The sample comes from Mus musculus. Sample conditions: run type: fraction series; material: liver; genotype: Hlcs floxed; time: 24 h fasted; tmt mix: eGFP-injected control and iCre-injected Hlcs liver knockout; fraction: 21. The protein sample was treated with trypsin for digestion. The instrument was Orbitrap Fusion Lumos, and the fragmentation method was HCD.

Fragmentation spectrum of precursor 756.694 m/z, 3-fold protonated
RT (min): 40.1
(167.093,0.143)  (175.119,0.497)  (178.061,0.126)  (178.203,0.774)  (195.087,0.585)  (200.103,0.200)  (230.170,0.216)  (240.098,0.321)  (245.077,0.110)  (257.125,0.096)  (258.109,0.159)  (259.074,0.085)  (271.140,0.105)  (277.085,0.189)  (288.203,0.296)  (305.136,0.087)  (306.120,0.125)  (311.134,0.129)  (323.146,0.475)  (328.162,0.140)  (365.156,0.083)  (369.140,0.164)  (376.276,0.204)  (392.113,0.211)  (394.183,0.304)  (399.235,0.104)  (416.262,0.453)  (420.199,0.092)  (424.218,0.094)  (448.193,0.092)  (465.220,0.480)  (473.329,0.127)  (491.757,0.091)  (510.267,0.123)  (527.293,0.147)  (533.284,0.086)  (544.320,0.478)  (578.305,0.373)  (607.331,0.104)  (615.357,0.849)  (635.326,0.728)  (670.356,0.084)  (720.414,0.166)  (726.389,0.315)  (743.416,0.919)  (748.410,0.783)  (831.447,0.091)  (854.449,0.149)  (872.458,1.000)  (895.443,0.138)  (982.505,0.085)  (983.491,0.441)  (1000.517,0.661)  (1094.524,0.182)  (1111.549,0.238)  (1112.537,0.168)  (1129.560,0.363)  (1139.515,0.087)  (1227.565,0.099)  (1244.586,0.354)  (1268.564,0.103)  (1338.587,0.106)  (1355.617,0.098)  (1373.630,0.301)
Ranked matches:
1. GHQAALGLM[Oxidation]EDEQEQAQQLR (0.99)
Chemical formula: C92H150N30O35S; Matched intensity: 85%; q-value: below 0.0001; Species: Mus musculus; Measured neutral mass: 2267.060 Da; Residues whose order the peaks leave open: G1-H2
Fragment matches: 167.093 [a2] | 175.119 [y1] | 195.087 [b2] | 200.103 [internal-QA] | 240.098 [internal-EQ-H2O] | 245.077 [internal-ED] | 257.125 [internal-QQ] | 258.109 [internal-EQ] | 259.074 [internal-M[Oxidation]E-H2O] | 271.140 [internal-QAA] | 277.085 [internal-M[Oxidation]E] | 288.203 [y2] | 305.136 [b3-H2O] | 306.120 [b3-NH3] | 323.146 [b3] | 328.162 [internal-QAQ] | 392.113 [internal-M[Oxidation]ED] | 394.183 [b4] | 399.235 [y3-NH3] | 416.262 [y3] | 448.193 [b5-NH3] | 465.220 [b5] | 491.757 [y8-H2O++] | 527.293 [y4-NH3] | 544.320 [y4] | 578.305 [b6] | 607.331 [a7] | 615.357 [y5] | 635.326 [b7] | 720.414 [a8] | 726.389 [y6-NH3] | 743.416 [y6] | 748.410 [b8] | 831.447 [b9-CH4SO] | 854.449 [y7-H2O] | 872.458 [y7] | 895.443 [b9] | 982.505 [y8-H2O] | 983.491 [y8-NH3] | 1000.517 [y8] | 1111.549 [y9-H2O] | 1112.537 [y9-NH3] | 1129.560 [y9] | 1139.515 [b11] | 1227.565 [y10-NH3] | 1244.586 [y10] | 1268.564 [b12] | 1355.617 [y11-H2O] | 1373.630 [y11]